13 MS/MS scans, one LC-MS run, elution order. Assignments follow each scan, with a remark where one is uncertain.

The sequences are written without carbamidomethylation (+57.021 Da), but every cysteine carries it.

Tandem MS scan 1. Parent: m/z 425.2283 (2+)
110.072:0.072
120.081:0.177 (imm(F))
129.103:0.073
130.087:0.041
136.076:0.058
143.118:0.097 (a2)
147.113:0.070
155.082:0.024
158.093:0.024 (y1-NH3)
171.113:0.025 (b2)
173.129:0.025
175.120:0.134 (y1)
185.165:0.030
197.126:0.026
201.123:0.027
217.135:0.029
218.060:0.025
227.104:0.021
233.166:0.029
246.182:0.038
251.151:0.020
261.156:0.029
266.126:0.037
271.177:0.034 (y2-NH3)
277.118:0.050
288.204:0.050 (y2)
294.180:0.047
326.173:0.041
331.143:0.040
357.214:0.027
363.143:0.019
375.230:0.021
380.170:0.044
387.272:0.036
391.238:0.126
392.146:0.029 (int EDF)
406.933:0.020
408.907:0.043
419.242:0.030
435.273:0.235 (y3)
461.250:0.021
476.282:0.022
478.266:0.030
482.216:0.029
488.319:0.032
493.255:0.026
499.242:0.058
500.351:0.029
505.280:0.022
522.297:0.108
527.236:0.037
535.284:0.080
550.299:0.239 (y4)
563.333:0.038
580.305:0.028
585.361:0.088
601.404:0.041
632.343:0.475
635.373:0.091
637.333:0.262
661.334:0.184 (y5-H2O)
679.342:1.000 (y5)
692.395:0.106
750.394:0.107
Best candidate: AVEDFLR
Match probability: 85%
Formula: C38H60N10O12
Intensity explained: 43%
Residues whose order the peaks leave open: A1-V2

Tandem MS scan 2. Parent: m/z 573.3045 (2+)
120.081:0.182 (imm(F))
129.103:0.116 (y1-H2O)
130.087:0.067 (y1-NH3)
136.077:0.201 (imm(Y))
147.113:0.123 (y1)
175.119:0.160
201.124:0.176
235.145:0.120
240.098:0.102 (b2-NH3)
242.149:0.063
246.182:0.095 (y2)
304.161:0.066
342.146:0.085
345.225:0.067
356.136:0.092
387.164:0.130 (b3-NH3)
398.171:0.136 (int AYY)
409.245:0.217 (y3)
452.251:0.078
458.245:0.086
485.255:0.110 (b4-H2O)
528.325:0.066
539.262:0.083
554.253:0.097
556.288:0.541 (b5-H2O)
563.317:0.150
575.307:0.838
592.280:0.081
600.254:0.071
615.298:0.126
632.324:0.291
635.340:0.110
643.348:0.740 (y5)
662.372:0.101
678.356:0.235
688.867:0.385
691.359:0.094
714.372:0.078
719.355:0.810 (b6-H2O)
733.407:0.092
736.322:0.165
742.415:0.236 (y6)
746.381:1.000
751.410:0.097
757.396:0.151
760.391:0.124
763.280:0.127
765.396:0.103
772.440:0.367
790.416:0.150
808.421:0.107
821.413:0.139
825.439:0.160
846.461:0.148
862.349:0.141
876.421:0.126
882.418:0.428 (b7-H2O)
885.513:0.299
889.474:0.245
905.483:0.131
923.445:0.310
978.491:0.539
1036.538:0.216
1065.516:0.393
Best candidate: QQFVAYYVK
Match probability: 95%
Formula: C56H80N12O14
Intensity explained: 32%
Residues whose order the peaks leave open: Q1-F3, A5-Y6

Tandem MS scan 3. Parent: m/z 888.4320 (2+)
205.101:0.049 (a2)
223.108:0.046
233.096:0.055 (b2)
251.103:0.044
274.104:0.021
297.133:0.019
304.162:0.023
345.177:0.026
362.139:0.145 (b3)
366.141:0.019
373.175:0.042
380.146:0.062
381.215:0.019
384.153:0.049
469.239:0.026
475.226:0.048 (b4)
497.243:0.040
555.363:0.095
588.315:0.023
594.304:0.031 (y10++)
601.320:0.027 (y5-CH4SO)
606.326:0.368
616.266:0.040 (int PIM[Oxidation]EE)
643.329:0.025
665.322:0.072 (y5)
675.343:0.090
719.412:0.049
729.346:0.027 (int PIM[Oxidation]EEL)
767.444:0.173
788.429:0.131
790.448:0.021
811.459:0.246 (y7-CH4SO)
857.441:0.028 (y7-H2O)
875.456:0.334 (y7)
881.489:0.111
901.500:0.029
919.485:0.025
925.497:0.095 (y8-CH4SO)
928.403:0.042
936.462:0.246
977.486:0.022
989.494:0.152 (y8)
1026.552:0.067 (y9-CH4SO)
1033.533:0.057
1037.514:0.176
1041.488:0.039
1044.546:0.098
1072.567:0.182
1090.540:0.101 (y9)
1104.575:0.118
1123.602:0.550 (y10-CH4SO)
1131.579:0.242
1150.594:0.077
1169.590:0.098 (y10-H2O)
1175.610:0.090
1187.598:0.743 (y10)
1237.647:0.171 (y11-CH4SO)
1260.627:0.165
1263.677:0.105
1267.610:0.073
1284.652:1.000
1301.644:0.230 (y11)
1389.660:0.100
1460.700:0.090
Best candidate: TMEINPTNPIM[Oxidation]EELK
Match probability: 99%
Formula: C75H126N18O27S2
Intensity explained: 42%
Residues whose order the peaks leave open: T1-M2, P9-I10, M11-K15
Probably mixed in: SYELPDGNIITVGNER [z=2] - 251.10 b2; 304.16 y2; 380.15 b3; 675.34 y6; 788.43 y7; 1284.65 y12

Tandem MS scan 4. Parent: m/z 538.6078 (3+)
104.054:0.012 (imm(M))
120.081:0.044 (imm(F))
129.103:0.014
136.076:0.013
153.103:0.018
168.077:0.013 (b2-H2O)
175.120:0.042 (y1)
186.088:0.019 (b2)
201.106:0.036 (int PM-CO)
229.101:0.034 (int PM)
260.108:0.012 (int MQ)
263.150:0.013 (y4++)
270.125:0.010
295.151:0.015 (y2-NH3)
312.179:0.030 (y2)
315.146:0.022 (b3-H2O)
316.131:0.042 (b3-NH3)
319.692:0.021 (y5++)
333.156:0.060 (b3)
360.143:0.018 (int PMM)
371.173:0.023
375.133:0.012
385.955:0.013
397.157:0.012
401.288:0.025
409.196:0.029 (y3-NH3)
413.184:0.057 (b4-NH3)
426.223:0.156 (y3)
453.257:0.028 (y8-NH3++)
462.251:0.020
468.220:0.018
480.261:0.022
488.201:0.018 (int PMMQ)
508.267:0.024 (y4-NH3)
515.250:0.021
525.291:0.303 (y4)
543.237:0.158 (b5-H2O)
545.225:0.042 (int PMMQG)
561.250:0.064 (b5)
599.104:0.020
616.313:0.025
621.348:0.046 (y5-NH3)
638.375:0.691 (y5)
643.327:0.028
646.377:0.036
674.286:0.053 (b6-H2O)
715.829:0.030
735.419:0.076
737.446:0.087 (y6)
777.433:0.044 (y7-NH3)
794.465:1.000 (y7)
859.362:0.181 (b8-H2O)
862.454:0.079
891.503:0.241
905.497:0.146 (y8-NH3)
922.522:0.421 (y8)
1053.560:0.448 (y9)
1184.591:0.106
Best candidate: QGFPMMQGVLVNHR
Match probability: 99%
Formula: C70H112N22O18S2
Intensity explained: 84%
Residues whose order the peaks leave open: Q1-G2, P4-M5

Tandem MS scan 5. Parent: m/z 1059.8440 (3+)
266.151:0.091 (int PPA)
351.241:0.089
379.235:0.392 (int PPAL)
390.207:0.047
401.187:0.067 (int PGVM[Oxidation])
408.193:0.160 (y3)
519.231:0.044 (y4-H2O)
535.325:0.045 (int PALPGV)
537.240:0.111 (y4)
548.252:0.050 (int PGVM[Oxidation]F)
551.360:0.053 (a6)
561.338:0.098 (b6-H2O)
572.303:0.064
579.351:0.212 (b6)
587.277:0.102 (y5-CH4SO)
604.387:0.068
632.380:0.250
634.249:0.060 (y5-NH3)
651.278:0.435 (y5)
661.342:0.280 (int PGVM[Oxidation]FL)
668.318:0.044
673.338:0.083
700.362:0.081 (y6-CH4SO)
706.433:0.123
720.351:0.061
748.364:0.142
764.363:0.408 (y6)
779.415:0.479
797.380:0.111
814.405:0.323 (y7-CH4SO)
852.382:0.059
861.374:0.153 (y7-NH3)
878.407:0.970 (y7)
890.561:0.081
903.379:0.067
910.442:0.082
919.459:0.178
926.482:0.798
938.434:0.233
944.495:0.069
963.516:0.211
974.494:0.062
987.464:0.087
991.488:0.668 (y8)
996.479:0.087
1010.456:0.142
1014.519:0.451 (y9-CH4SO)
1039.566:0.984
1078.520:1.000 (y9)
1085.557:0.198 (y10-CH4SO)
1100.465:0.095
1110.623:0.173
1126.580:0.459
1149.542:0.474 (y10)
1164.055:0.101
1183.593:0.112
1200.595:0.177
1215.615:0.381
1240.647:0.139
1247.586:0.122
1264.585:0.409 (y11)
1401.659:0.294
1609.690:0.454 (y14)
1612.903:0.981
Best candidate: TVPPALPGVM[Oxidation]FLSGGQSEEDASLNLNEM[Oxidation]NK
Match probability: 90%
Formula: C135H217N35O49S2
Intensity explained: 50%
Residues whose order the peaks leave open: T1-L6, P7-Q16, S17-E19, M28-K30

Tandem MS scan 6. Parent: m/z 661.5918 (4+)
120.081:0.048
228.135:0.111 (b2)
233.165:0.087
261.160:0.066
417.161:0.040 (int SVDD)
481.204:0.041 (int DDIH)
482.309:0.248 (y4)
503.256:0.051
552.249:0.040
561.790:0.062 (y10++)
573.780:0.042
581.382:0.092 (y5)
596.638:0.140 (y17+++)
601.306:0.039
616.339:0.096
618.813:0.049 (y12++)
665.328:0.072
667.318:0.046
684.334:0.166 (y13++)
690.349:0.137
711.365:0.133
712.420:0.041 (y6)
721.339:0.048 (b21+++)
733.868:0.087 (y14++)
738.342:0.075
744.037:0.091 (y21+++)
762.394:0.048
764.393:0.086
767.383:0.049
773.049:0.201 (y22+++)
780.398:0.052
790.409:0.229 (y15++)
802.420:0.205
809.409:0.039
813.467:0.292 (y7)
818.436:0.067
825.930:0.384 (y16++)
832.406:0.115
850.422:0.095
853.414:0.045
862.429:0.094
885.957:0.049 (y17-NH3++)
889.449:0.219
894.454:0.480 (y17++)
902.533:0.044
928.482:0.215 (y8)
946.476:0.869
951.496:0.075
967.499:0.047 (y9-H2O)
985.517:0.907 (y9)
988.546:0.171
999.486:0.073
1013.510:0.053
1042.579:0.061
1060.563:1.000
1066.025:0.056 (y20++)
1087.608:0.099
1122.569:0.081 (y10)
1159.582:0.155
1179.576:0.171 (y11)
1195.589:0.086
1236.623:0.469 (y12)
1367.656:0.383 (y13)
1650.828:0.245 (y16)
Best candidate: LNVSVDDIHALVMGGHGDTMVPLPR
Match probability: 99%
Formula: C114H187N33O35S2
Intensity explained: 53%
Residues whose order the peaks leave open: L1-N2, D6-I8, P22-R25
Probably mixed in: FLLGSWLEQAR [z=2] - 261.16 b2; 503.26 y4; 616.34 y5; 802.42 y6; 889.45 y7; 946.48 y8

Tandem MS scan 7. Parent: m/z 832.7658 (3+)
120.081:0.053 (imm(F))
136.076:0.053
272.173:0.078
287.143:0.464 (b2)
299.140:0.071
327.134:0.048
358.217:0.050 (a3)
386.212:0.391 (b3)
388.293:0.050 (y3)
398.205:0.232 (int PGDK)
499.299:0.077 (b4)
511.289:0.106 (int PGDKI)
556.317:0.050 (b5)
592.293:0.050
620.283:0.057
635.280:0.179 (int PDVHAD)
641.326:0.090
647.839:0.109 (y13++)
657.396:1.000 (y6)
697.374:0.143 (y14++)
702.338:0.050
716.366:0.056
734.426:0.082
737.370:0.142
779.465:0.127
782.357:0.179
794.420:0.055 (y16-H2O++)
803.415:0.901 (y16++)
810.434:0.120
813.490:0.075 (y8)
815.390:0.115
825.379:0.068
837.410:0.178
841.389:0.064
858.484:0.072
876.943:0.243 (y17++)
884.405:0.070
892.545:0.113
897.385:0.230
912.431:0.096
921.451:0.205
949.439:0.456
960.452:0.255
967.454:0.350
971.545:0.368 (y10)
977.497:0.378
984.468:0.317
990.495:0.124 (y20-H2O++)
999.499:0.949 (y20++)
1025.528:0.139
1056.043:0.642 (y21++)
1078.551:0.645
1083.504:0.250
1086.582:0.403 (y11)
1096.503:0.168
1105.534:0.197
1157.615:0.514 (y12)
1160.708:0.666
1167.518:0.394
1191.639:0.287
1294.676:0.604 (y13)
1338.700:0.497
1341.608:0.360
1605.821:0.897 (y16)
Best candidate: [Acetyl]-MLVLGSTFPDVHADASGVPGDKIK
Match probability: 99%
Formula: C111H178N28O35S
Intensity explained: 53%
Residues whose order the peaks leave open: M1-L2, S6-T7, P9-D10, A15-S16, G17-V18, P19-D21, K22-K24

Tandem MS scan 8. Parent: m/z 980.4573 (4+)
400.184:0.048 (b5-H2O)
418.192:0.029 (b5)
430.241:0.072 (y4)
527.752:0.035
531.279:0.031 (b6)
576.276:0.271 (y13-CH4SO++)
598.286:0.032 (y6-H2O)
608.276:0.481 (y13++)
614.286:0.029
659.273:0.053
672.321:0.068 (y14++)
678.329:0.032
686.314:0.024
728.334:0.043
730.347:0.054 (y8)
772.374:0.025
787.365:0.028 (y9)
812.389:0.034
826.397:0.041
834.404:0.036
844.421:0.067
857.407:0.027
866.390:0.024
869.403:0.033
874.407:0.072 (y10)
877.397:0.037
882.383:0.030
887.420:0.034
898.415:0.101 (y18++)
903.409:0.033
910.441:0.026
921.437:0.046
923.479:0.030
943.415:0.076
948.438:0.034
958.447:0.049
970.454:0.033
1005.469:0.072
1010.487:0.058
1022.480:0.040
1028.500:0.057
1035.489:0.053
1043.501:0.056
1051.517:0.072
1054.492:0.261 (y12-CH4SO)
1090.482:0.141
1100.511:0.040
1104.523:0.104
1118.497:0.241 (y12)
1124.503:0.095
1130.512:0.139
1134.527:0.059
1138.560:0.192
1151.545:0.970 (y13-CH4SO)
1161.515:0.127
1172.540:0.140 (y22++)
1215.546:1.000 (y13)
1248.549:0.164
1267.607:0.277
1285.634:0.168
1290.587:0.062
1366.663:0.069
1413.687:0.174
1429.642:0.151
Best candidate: TSTGAIFNNAAQVWNHTFYFSSMKPPM[Oxidation]SGGGGEPTGR
Match probability: 90%
Formula: C172H252N48O54S2
Intensity explained: 54%
Residues whose order the peaks leave open: T1-A5, F7-N15, H16-Y19, F20-M23, P26-M27, G30-E33, P34-R37

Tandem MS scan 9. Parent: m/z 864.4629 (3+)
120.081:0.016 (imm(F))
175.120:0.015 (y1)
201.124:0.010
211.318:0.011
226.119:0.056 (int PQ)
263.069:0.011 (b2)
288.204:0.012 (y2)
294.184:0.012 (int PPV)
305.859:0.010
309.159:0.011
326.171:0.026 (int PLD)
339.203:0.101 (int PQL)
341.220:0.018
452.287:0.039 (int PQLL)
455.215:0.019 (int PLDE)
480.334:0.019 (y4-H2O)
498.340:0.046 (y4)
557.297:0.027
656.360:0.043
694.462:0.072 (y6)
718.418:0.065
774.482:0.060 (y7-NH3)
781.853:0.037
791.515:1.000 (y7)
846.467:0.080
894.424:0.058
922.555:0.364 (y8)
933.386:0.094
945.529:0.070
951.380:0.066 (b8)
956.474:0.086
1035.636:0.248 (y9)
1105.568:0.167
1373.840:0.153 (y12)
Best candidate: DM[Oxidation]PLDEFSPAVPQLLMPPVPILR
Match probability: 90%
Formula: C119H191N27O33S2
Intensity explained: 75%
Residues whose order the peaks leave open: D1-M2, P3-S8, P9-V11, P12-L14, P18-V19, P20-I21

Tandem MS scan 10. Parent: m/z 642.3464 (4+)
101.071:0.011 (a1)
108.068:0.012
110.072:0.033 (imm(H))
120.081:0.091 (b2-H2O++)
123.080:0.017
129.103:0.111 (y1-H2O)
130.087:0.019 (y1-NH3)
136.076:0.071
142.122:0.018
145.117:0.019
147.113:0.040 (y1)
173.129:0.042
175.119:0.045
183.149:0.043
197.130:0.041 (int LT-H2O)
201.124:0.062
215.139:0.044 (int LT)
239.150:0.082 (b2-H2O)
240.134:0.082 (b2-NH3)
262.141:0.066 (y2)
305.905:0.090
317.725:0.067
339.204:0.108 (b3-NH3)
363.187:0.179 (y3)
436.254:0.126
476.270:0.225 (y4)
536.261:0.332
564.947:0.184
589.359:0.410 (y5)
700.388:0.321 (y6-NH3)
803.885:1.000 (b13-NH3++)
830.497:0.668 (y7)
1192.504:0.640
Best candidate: QKVEEELNKICHDILQLLTDK
Match probability: 90%
Formula: C111H188N30O37S
Intensity explained: 67%
Residues whose order the peaks leave open: Q1-I14, L15-Q16

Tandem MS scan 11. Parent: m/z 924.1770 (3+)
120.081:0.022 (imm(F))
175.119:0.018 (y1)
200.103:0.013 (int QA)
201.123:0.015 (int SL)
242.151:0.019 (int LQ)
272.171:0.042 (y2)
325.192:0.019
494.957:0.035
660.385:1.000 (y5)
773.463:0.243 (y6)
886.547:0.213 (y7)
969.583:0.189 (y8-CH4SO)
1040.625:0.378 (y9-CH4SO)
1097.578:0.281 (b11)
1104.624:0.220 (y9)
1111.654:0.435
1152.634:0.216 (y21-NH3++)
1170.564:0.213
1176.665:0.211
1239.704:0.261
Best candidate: FSGASLLNHAVASVLQAAM[Oxidation]LIPYKPR
Match probability: 90%
Formula: C126H204N34O34S
Intensity explained: 71%
Residues whose order the peaks leave open: F1-V11, A12-A17, A18-M19, P22-K24

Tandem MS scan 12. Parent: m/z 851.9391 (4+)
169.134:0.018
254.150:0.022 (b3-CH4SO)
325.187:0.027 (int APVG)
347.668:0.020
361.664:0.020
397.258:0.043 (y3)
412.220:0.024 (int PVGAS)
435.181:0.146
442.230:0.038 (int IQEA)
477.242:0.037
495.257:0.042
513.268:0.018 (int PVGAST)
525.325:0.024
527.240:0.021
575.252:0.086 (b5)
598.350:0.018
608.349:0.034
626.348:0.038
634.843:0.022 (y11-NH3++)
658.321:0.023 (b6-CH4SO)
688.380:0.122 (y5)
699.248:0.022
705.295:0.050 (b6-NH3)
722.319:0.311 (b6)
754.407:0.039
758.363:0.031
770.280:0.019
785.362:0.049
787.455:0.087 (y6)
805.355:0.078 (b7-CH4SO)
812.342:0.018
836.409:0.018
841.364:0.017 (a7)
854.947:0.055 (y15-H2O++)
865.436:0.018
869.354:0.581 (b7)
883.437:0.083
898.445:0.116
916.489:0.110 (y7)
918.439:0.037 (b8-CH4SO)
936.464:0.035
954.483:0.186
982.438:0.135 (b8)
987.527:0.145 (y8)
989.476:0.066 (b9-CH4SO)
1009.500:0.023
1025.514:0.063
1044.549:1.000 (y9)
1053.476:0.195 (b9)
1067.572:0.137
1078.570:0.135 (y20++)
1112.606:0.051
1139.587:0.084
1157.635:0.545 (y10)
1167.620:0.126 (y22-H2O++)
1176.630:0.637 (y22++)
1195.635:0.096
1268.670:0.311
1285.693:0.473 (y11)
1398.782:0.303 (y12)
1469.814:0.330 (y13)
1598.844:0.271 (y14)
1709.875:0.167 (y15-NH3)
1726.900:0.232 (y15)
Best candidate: VAM[Oxidation]QEFM[Oxidation]IAPVGASTIQEAIQIGAEVYQHLK
Match probability: 99%
Formula: C151H242N38O47S2
Intensity explained: 78%
Residues whose order the peaks leave open: V1-E5, P10-V11, G12-I16, Y27-Q28, H29-K31

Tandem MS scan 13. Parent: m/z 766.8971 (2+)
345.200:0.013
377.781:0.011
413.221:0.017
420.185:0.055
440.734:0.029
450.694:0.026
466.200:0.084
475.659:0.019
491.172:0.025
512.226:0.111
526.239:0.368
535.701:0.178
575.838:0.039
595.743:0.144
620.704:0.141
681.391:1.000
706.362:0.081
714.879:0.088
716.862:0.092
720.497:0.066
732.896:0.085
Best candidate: unidentified

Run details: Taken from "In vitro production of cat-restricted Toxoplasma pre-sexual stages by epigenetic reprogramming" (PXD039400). Organisms in this study: Homo sapiens and Toxoplasma gondii RH. Sample conditions: strain: RH AP2XII-1 mAID / AP2XI-2 mAID; material: infected human foreskin fibroblast cells; genotype: AP2XII-1 and AP2XI-2 conditional double knockdown (auxin-inducible degron); treatment: indole-3-acetic acid (AP2 depletion); time: 48 h; medium: DMEM with 10% fetal bovine serum. Proteins were subjected to digestion with trypsin. MS used: Q Exactive HF.